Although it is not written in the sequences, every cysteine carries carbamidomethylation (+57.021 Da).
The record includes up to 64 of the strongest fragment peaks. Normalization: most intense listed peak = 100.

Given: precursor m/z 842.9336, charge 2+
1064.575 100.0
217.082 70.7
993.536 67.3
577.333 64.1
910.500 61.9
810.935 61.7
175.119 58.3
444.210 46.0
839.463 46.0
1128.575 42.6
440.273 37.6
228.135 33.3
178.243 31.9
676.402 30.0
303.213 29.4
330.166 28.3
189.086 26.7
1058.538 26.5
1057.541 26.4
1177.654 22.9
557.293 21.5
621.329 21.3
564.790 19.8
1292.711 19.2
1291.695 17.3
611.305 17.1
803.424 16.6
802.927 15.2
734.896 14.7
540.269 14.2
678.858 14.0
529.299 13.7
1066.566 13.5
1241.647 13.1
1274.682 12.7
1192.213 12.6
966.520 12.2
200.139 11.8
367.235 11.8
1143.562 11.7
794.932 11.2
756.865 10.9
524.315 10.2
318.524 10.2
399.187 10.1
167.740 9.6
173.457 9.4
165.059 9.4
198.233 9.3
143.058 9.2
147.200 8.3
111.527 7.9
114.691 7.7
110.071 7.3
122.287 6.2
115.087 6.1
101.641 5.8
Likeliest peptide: SELNLAM[+15.9949]AYVHHKR
P(correct): 0.99
PTMs: oxidation on M7
Chemical formula: C73H117N23O21S
Monoisotopic mass: 1683.8515 Da
Precursor mass error: +0.7 ppm
Share of listed intensity explained: 77%
Backbone bonds with an ion: 12 of 13
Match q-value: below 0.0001
Precursor neutral mass: 1683.853 Da
Order not fixed by the main ion series: S1-E2
Assignments:
1064.575 100.0 <y9-CH4SO>
217.082 70.7 <b2>
993.536 67.3 <y8-CH4SO>
577.333 64.1 <y4>
910.500 61.9 <y7>
810.935 61.7 <p-CH4SO^2+>
175.119 58.3 <y1>
444.210 46.0 <b4>
839.463 46.0 <y6>
1128.575 42.6 <y9>
440.273 37.6 <y3>
228.135 33.3 <internal LN>
178.243 31.9 <unassigned>
676.402 30.0 <y5>
303.213 29.4 <y2>
330.166 28.3 <b3>
189.086 26.7 <a2>
1058.538 26.5 <y8 13C>
1057.541 26.4 <y8>
1177.654 22.9 <y10-CH4SO>
557.293 21.5 <b5>
621.329 21.3 <y10^2+>
564.790 19.8 <y9^2+>
1292.711 19.2 <unassigned>
1291.695 17.3 <y11-CH4SO>
611.305 17.1 <b6-NH3>
803.424 16.6 <unassigned>
802.927 15.2 <unassigned>
734.896 14.7 <y12^2+>
540.269 14.2 <b5-NH3>
678.858 14.0 <unassigned>
529.299 13.7 <a5>
1066.566 13.5 <unassigned>
1241.647 13.1 <y10>
1274.682 12.7 <unassigned>
1192.213 12.6 <unassigned>
966.520 12.2 <unassigned>
200.139 11.8 <internal LN-CO>
367.235 11.8 <unassigned>
1143.562 11.7 <unassigned>
794.932 11.2 <unassigned>
756.865 10.9 <unassigned>
524.315 10.2 <unassigned>
318.524 10.2 <unassigned>
399.187 10.1 <unassigned>
167.740 9.6 <unassigned>
173.457 9.4 <unassigned>
165.059 9.4 <unassigned>
198.233 9.3 <unassigned>
143.058 9.2 <unassigned>
147.200 8.3 <unassigned>
111.527 7.9 <unassigned>
114.691 7.7 <unassigned>
110.071 7.3 <imm. H>
122.287 6.2 <unassigned>
115.087 6.1 <unassigned>
101.641 5.8 <unassigned>

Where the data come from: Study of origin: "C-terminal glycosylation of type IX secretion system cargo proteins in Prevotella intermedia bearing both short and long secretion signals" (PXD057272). Sample: Prevotella intermedia ATCC 25611 = DSM 20706. Experimental condition: strain: ATCC 25611; medium: brain-heart infusion and tryptic soy broth with hemin, vitamin K and cysteine; time: 24 h growth. Protease: trypsin. These spectra were measured on Orbitrap Fusion Lumos.